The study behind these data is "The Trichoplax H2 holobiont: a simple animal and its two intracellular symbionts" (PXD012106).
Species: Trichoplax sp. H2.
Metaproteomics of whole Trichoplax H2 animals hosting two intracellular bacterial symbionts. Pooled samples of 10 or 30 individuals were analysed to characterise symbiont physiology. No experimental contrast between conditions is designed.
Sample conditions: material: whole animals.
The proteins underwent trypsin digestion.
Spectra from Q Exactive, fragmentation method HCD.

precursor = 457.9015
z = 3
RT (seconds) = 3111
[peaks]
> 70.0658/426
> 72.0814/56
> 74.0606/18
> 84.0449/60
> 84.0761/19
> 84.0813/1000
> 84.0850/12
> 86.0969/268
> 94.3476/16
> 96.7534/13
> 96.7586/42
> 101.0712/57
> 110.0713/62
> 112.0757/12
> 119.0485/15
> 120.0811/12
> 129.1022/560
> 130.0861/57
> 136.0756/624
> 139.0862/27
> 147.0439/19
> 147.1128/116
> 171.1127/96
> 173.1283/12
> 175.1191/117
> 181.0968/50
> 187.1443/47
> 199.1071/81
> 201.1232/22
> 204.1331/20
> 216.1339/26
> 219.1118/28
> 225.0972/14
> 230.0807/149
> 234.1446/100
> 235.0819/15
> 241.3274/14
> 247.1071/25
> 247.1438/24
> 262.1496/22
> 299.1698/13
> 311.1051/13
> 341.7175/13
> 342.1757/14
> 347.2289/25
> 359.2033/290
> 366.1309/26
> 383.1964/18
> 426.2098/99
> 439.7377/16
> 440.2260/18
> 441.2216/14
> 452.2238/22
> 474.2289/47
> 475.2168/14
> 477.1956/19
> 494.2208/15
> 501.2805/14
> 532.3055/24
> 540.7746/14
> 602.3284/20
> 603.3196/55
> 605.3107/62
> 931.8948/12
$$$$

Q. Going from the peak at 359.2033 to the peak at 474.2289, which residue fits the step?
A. Gap: 115.0256 | Match: aspartate (D) | Residue mass: 115.0269

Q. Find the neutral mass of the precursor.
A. It is 1370.683 Da, since (m/z − 1.00728) × 3 gives that value.

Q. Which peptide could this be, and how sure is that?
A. KYSDIYKDPSR (near certain)

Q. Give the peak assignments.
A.
immonium P 70.0658
immonium K-NH3 84.0813
immonium L/I 86.0969
immonium Y 136.0756
y1 175.1191
b3-H2O++ 181.0968
y2 262.1496
y3-NH3 342.1757
y3 359.2033
internal YSD 366.1309
y6++ 383.1964
y7++ 439.7377
b7-NH3++ 441.2216
parent-NH3+++ 452.2238
y4 474.2289
b4-NH3 477.1956
b4 494.2208
y9++ 540.7746
y5 602.3284

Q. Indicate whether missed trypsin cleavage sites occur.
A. Missed cleavages: 2; C-terminal to K1 and K7.

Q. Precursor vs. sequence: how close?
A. The mass error is -0.3 ppm, as the calculated m/z is 457.9016.

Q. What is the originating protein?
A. Methyltransferase domain-containing protein (TRIADDRAFT_61334, B3SAP7, Trichoplax adhaerens), residues 271 to 281; number of other genes with the same peptide: 1.

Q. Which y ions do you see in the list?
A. y1, y2, y3, y4, y5, y6, y7 and y9.